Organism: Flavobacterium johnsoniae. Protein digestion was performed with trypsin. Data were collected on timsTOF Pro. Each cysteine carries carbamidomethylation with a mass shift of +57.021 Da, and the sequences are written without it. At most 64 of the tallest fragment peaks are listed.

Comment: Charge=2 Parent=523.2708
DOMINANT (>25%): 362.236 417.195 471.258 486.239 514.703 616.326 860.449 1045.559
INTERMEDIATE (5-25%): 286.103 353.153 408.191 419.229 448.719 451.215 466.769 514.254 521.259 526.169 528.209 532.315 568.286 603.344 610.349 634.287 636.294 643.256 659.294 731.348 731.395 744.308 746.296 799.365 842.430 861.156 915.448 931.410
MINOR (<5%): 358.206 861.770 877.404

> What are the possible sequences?
NAEQAISNAK [secure]

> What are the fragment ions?
419.229 → y4
532.315 → y5
603.344 → y6
731.395 → y7
860.449 → y8
842.430 → y8-H2O
514.254 → prec-H2O++

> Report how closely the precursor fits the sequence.
A theoretical m/z of 523.2673 puts the error at +6.7 ppm.

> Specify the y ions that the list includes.
y4, y5, y6, y7 and y8.